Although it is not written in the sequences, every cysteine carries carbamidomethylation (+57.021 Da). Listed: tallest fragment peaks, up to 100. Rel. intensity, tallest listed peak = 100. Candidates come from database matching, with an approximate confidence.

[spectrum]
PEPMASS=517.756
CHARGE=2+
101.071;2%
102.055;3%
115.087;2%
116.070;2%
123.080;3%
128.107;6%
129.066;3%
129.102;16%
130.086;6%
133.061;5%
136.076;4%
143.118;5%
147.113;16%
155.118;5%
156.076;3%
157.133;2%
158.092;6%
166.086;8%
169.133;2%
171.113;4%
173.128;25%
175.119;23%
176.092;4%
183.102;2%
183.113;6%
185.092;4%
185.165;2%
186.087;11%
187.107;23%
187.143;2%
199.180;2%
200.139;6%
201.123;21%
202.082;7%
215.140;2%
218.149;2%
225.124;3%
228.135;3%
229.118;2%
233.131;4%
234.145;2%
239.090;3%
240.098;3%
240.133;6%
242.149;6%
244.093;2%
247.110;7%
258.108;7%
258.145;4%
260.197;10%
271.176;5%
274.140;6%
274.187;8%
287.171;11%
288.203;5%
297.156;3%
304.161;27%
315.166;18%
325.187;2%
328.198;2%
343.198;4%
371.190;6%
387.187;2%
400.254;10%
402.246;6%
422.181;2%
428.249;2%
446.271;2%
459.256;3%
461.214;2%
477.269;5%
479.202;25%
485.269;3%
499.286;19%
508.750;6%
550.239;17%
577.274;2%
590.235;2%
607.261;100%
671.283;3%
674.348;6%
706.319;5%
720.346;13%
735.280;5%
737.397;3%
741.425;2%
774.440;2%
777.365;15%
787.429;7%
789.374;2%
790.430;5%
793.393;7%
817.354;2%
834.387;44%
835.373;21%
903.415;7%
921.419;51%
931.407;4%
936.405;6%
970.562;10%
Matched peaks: 175.119 (y1 +R), 422.181 (y3 +SC), 479.202 (y4 +G), 550.239 (y5 +A), 607.261 (y6 +G), 720.346 (y7 +L), 777.365 (y8 +G), 834.387 (y9 +G), 921.419 (y10 +S), 461.214 (y10++), 201.123 (b2 +LS), 258.145 (b3 +G), 315.166 (b4 +G), 428.249 (b5 +L), 485.269 (b6 +G), 158.092 (y1-NH3), 590.235 (y6-NH3), 817.354 (y9-NH3), 903.415 (y10-H2O), 183.113 (b2-H2O), 240.133 (b3-H2O), 297.156 (b4-H2O), 173.128 (a2), 287.171 (a4), 400.254 (a5), 508.750 (prec-H2O++), 101.071 (internal GA-CO), 129.066 (internal GA), 143.118 (internal GL-CO), 171.113 (internal GL), 186.087 (internal GAG), 202.082 (internal SGG), 228.135 (internal GGL), 242.149 (internal LGA)
Sequences that fit: {"LSGGLGAGSCR": "99%"}
Molecular formula: C40H71N15O15S | Monoisotopic mass: 1033.4975 Da | Share of listed intensity explained: 56% | Bonds covered: 9 of 10 | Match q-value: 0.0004 | Stretches of unproven order: S9-C10

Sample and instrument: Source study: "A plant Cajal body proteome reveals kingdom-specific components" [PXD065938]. Source organism: Nicotiana benthamiana. Conditions of this sample: material: leaf nuclear fractions and isolated Cajal bodies; extract: fluorescence-activated sorted nuclei and particles, crosslink reversed; method: label-free, Orbitrap Exploris 480, top20 HCD; pooled peak list. Protease for the digest: trypsin. The software merged each recognised isotope cluster into one peak at charge 1.